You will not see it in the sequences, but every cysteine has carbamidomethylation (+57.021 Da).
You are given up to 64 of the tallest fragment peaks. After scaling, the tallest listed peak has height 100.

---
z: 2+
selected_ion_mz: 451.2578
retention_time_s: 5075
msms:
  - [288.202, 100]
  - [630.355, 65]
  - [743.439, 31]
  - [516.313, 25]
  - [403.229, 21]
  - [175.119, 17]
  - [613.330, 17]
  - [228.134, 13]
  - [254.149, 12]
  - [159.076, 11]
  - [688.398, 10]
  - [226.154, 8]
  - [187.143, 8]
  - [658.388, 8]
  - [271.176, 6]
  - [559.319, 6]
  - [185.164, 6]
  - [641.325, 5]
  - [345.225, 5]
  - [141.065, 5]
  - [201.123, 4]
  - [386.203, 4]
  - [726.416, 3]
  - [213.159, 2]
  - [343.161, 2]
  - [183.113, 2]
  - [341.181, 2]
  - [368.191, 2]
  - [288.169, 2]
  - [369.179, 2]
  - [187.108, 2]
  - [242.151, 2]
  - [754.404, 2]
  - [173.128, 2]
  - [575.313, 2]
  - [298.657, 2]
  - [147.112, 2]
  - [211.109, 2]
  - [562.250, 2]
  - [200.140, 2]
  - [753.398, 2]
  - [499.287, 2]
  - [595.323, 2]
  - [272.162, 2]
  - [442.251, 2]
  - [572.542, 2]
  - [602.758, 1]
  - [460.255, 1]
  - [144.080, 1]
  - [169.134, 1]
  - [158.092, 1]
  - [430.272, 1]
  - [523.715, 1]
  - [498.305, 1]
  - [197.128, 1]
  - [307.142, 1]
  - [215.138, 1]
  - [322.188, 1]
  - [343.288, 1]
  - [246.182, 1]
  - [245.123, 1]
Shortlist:
- GTLNLDLR: 99%
Chemical formula: C38H68N12O13 | Theoretical neutral mass: 900.5029 Da | Intensity explained: 78% | Cleavages seen: 6 of 7 | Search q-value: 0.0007 | Protein: Porin (B9G79_16030, A0A1Z3NC01) | Organism: Bdellovibrio bacteriovorus | Neutral mass: 900.501 Da | Cleavage: one end was not made by the enzyme | Order not shown by the fragments: G1-T2
Ions assigned: 288.20 -> y2+; 630.36 -> y5+; 743.44 -> y6+; 516.31 -> y4+; 403.23 -> y3+; 175.12 -> y1+; 613.33 -> y5-NH3+; 228.13 -> int(LN); 254.15 -> b3-H2O+; 159.08 -> b2+; 187.14 -> int(TL-CO); 271.18 -> y2-NH3+; 141.07 -> b2-H2O+; 386.20 -> b4+; 726.42 -> y6-NH3+; 343.16 -> int(NLD); 368.19 -> b4-H2O+; 369.18 -> b4-NH3+; 200.14 -> int(LN-CO); 499.29 -> b5+; 272.16 -> b3+; 442.25 -> p-H2O++; 158.09 -> y1-NH3+; 498.31 -> y4-H2O+; 197.13 -> int(TL-H2O); 215.14 -> int(TL)

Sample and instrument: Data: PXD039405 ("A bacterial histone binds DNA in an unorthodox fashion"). Recorded for this sample: organism: Bdellovibrio bacteriovorus; material: cells; extract: whole cell extract; method: Q Exactive, HCD, 120 min gradient. Proteins were digested with trypsin. Fragmentation by HCD.